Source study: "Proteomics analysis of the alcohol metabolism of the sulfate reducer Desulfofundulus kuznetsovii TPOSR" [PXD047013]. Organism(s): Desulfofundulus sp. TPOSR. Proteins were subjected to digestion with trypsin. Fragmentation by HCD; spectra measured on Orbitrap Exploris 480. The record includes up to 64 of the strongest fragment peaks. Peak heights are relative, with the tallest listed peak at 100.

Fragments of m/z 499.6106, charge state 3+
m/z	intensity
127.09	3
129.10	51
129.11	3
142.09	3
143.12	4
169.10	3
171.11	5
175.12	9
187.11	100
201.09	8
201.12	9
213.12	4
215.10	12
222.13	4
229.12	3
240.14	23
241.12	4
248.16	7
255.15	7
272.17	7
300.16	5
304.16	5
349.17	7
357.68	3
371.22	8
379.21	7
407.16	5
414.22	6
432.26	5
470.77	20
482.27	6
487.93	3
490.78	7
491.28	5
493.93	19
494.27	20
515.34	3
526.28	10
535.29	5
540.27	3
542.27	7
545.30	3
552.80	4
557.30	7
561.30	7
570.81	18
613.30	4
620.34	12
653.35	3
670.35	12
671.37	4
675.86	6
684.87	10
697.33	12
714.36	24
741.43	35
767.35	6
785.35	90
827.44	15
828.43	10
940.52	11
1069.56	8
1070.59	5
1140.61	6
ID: KEVAELLH(+15.99)EKER
Confidence: 90%
PTMs: oxidation on H8 | Calculated mass: 1495.7995 Da | Precursor error: +7.0 ppm | Explained intensity: 39% | Bond coverage: 11 of 11 | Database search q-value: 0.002 | Protein match: Small ribosomal subunit protein uS2 (rpsB, A0A6N7IQY3) | Residues: 132-143 | Measured neutral mass: 1495.810 Da | Residues the ladder does not order: none
Assignments:
175.12 → y1
304.16 → y2
432.26 → y3
561.30 → y4
714.36 → y5
357.68 → y5++
827.44 → y6
414.22 → y6++
940.52 → y7
470.77 → y7++
1069.56 → y8
535.29 → y8++
1140.61 → y9
570.81 → y9++
620.34 → y10++
684.87 → y11++
557.30 → b5
697.33 → y5-NH3
349.17 → y5-NH3++
526.28 → y8-H2O++
675.86 → y11-H2O++
240.14 → b2-H2O
241.12 → b2-NH3
540.27 → b5-NH3
653.35 → b6-NH3
493.93 → p-NH3+++
300.16 → internal EVA
129.11 → Imm-R
494.27 → p-NH3+++ isotope